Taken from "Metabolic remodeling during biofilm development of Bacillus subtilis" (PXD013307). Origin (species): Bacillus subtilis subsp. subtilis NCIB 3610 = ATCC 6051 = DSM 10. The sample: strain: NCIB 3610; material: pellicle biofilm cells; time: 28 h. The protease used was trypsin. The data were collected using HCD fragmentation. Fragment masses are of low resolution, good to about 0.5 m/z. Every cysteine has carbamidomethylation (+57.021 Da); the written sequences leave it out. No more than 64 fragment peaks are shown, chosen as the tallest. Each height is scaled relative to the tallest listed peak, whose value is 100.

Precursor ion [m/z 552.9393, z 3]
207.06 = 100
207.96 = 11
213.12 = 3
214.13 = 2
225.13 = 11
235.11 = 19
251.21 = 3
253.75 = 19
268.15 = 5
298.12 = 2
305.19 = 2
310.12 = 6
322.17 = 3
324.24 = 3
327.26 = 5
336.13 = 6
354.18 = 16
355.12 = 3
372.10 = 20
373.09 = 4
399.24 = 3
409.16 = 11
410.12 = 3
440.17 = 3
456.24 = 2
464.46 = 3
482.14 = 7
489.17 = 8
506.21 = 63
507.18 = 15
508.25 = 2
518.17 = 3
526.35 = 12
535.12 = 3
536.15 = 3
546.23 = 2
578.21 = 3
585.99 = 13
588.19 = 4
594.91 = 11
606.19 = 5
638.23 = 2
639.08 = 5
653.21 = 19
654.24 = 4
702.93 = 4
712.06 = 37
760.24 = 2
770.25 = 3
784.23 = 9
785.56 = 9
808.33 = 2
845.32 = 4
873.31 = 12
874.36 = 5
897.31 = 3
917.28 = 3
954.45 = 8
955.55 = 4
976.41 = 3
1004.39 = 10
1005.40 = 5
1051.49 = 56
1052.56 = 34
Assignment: SFFSHPGLMFPSFR [0.99]
Chemical formula: C80H109N19O18S; Cleavages seen: 12 of 13; Protein's organism: Bacillus subtilis; Observed mass: 1655.796 Da; Peptide ends: one end was not made by the enzyme
Ions assigned: a2 at 207.06, b2 at 235.11, y4^2 at 253.75, y2 at 322.17, a3 at 354.18, b7-H2O^2 or b7-NH3^2 at 372.10, y3 at 409.16, y3 isotope at 410.12, y4-NH3 at 489.17, y4 at 506.21, y4 isotope at 507.18, y9^2 at 526.35, a5 at 578.21, b5-H2O at 588.19, y10^2 at 594.91, b5 at 606.19, y11^2 at 638.23, y5 at 653.21, y5 isotope at 654.24, y12^2 at 712.06, b7 at 760.24, y6 at 784.23, y13^2 at 785.56, b8 at 873.31, b8 isotope at 874.36, y7 at 897.31, y8 at 954.45, y8 isotope at 955.55, b9 at 1004.39, b9 isotope at 1005.40, y9 at 1051.49, y9 isotope at 1052.56